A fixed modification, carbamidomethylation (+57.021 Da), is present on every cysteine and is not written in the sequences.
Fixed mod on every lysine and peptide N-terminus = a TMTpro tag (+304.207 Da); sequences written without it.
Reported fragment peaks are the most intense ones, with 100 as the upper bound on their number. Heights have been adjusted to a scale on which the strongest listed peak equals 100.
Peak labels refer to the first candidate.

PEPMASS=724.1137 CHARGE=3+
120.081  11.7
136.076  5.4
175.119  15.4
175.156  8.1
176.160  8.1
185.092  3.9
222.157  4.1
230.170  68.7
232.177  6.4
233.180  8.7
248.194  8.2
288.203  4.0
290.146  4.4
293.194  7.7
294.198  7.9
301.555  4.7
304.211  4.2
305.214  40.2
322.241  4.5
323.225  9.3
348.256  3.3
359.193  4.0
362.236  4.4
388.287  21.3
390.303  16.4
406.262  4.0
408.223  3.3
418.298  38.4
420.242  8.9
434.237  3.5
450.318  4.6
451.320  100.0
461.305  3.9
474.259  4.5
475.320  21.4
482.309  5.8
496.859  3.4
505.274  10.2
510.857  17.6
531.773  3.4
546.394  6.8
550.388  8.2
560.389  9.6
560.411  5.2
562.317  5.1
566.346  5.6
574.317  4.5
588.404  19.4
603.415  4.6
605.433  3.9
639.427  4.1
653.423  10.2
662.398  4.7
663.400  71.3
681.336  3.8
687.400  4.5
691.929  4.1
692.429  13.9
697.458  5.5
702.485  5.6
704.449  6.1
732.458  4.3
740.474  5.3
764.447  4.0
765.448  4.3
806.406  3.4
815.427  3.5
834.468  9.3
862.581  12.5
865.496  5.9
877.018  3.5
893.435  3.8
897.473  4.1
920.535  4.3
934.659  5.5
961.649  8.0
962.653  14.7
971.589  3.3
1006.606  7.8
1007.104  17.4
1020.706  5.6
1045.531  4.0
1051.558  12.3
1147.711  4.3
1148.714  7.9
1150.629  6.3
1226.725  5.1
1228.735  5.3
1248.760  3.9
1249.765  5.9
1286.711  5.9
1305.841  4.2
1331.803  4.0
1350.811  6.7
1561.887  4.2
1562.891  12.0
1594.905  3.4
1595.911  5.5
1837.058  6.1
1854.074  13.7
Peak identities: y1 = 451.320; y2 = 566.346; y3 = 663.400; y4 = 764.447; y5 = 865.496; y7 = 1051.558; y8 = 1150.629; y11++ = 877.018; b1 = 418.298; b2 = 475.320; b3 = 588.404; b4 = 1020.706; b4++ = 510.857; b5++ = 560.389; b7 = 1305.841; b7++ = 653.423; a1 = 390.303; a3 = 560.411; GIK internal = 603.415; GIKV internal = 702.485; cleaved tag = 305.214
Rank 1: LGIKVGETTPDK (almost certain, 99%)
Mass error: +0.1 ppm
Share of listed intensity explained: 42%
Cleavages seen: 10 of 11
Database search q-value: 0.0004
From protein: NADH dehydrogenase [ubiquinone] flavoprotein 2, mitochondrial (Ndufv2, P19234)
Location: 155-166
Order taken from the database: G6-E7

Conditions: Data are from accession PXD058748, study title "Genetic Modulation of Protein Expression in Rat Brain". Sample origin: Rattus norvegicus. Digestion: trypsin. These are HCD spectra acquired on Orbitrap Fusion.